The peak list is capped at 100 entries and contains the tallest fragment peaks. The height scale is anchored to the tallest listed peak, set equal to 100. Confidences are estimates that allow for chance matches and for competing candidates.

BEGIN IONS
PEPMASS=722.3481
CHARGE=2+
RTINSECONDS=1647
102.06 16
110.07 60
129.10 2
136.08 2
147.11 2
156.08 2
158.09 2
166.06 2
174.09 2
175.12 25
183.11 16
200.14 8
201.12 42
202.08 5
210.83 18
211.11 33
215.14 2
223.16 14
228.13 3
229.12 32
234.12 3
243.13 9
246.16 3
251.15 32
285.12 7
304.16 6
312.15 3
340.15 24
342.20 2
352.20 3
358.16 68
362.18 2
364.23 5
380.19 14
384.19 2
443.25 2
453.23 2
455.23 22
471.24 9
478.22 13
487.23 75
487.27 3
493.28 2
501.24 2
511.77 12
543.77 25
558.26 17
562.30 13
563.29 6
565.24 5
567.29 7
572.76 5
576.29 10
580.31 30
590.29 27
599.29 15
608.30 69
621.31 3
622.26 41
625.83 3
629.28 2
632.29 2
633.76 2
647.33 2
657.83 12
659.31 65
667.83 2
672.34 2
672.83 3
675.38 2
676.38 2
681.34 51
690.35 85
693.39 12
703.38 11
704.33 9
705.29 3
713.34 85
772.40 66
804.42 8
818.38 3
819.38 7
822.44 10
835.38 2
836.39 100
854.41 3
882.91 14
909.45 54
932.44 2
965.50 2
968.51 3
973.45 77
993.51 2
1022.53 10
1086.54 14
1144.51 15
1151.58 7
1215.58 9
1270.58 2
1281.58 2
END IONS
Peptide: EVELHLTGNM(ox)ER
Chance of being right: 99%
Modified residues: oxidation on M10; Molecular formula: C59H98N18O22S; Precursor error: -0.5 ppm; Backbone bonds with an ion: 10 of 11; Protein's organism: Cupriavidus necator; Precursor neutral mass: 1442.682 Da; Residues whose order the peaks leave open: L6-T7
What each peak is: a1 102.06; imm H 110.07; y1-NH3 158.09; y1 175.12; a2 201.12; b2-H2O 211.11; internal LT 215.14; internal LH-CO 223.16; b2 229.12; internal EL 243.13; internal LH 251.15; y2 304.16; b3-H2O 340.15; internal VEL 342.20; internal HLT 352.20; b3 358.16; internal ELH-H2O 362.18; internal LHL 364.23; internal ELH 380.19; a4 443.25; b4-H2O 453.23; y8-CH4SO^2+ 455.23; b4 471.24; y8-H2O^2+ 478.22; y8^2+ 487.23; y4-CH4SO 501.24; y9-CH4SO^2+ 511.77; y9^2+ 543.77; y5-CH4SO 558.26; y4 565.24; a5 580.31; b5-H2O 590.29; y10-H2O^2+ 599.29; b5 608.30; y5 622.26; y11-CH4SO^2+ 625.83; y11^2+ 657.83; y6-CH4SO 659.31; parent-CH4SO^2+ 690.35; b6-H2O 703.38; y6-H2O 705.29; parent-H2O^2+ 713.34; y7-CH4SO 772.40; b7-H2O 804.42; y7-H2O 818.38; b7 822.44; y7 836.39; y8-CH4SO 909.45; a9 965.50; y8 973.45; b9 993.51; y9-CH4SO 1022.53; y9 1086.54; y10-CH4SO 1151.58; y10 1215.58

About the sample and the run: Biological source: Cupriavidus necator H16. Bead-beating lysis in urea/TEAB, DTT reduction, chloroacetamide alkylation, Lys-C and trypsin digestion, SPE cleanup; nanoLC C18 (50 cm) 90 min gradient on Q Exactive HF, data-dependent top-8 acquisition, label-free. Recorded for this sample: strain: H16 (DSM 428); genome: GCA_000009285.2; material: whole cells; setting: chemostat steady state; medium: minimal medium, ammonium limitation (fructose carbon source); dilution rate: 0.20 per hour. Digestion protease: trypsin. Which instrument and fragmentation? Q Exactive HF and HCD.